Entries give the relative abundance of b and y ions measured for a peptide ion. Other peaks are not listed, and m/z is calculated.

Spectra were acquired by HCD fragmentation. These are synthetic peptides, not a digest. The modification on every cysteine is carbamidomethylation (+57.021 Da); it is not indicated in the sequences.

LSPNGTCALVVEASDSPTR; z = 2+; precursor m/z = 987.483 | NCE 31
- Ion at 175.119, int. 83 = y1
- Ion at 201.123, int. 65 = b2
- Ion at 373.219, int. 130 = y3
- Ion at 412.219, int. 53 = b4
- Ion at 460.251, int. 689 = y4
- Ion at 469.241, int. 21 = b5
- Ion at 570.288, int. 31 = b6
- Ion at 575.278, int. 79 = y5
- Ion at 662.310, int. 208 = y6
- Ion at 730.319, int. 28 = b7
- Ion at 733.348, int. 420 = y7
- Ion at 801.356, int. 61 = b8
- Ion at 862.390, int. 610 = y8
- Ion at 887.425, int. 827 = y17 2+
- Ion at 914.440, int. 78 = b9
- Ion at 930.941, int. 46 = y18 2+
- Ion at 961.458, int. 999 = y9
- Ion at 1013.508, int. 75 = b10
- Ion at 1060.527, int. 829 = y10
- Ion at 1112.577, int. 42 = b11
- Ion at 1173.611, int. 510 = y11
- Ion at 1241.620, int. 20 = b12
- Ion at 1244.648, int. 365 = y12
- Ion at 1404.679, int. 427 = y13
- Ion at 1505.726, int. 159 = y14
- Ion at 1562.748, int. 280 = y15
- Ion at 1676.791, int. 78 = y16
- Ion at 1773.844, int. 35 = y17

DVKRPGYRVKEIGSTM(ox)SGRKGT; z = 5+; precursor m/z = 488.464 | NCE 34
- Ion at 120.066, int. 501 = y1
- Ion at 177.087, int. 63 = y2
- Ion at 215.103, int. 191 = b2
- Ion at 250.153, int. 119 = b4 2+
- Ion at 259.656, int. 61 = y5 2+
- Ion at 303.172, int. 167 = y6 2+
- Ion at 305.182, int. 38 = y3
- Ion at 376.690, int. 194 = y7 2+
- Ion at 427.213, int. 211 = y8 2+
- Ion at 443.586, int. 123 = b11 3+
- Ion at 470.729, int. 168 = y9 2+
- Ion at 481.281, int. 234 = b12 3+
- Ion at 486.772, int. 53 = b8 2+
- Ion at 499.240, int. 637 = y10 2+
- Ion at 500.288, int. 115 = b13 3+
- Ion at 518.305, int. 356 = y5
- Ion at 529.298, int. 286 = b14 3+
- Ion at 536.307, int. 362 = b9 2+
- Ion at 555.782, int. 260 = y11 2+
- Ion at 562.981, int. 191 = b15 3+
- Ion at 600.354, int. 174 = b10 2+
- Ion at 605.337, int. 999 = y6
- Ion at 647.339, int. 173 = y18 3+
- Ion at 664.875, int. 235 = b11 2+
- Ion at 749.928, int. 105 = b13 2+
- Ion at 752.372, int. 128 = y7

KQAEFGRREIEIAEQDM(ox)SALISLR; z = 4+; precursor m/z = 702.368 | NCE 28
- Ion at 175.119, int. 254 = y1
- Ion at 288.203, int. 97 = y2
- Ion at 301.205, int. 50 = y5 2+
- Ion at 375.235, int. 490 = y3
- Ion at 453.758, int. 51 = y8 2+
- Ion at 488.319, int. 877 = y4
- Ion at 510.279, int. 35 = b13 3+
- Ion at 553.293, int. 57 = b14 3+
- Ion at 575.300, int. 38 = y10 2+
- Ion at 595.980, int. 95 = b15 3+
- Ion at 601.403, int. 999 = y5
- Ion at 634.322, int. 699 = b16 3+
- Ion at 672.440, int. 496 = y6
- Ion at 672.855, int. 61 = b11 2+
- Ion at 683.334, int. 490 = b17 3+
- Ion at 712.344, int. 232 = b18 3+
- Ion at 729.397, int. 47 = b12 2+
- Ion at 736.023, int. 96 = b19 3+
- Ion at 759.472, int. 591 = y7
- Ion at 764.915, int. 118 = b13 2+
- Ion at 829.436, int. 405 = b14 2+
- Ion at 893.457, int. 364 = y23 3+
- Ion at 893.466, int. 364 = b15 2+
- Ion at 906.508, int. 79 = y8
- Ion at 950.979, int. 709 = b16 2+
- Ion at 1021.535, int. 53 = y9
- Ion at 1024.497, int. 65 = b17 2+
- Ion at 1103.531, int. 151 = b19 2+

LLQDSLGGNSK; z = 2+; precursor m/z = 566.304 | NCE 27
- Ion at 227.175, int. 393 = b2
- Ion at 234.145, int. 39 = y2
- Ion at 348.188, int. 24 = y3
- Ion at 355.234, int. 149 = b3
- Ion at 405.209, int. 84 = y4
- Ion at 453.220, int. 356 = y9 2+
- Ion at 462.231, int. 405 = y5
- Ion at 470.261, int. 56 = b4
- Ion at 509.762, int. 177 = y10 2+
- Ion at 557.293, int. 63 = b5
- Ion at 575.315, int. 140 = y6
- Ion at 662.347, int. 255 = y7
- Ion at 777.374, int. 694 = y8
- Ion at 905.432, int. 999 = y9
- Ion at 1018.516, int. 131 = y10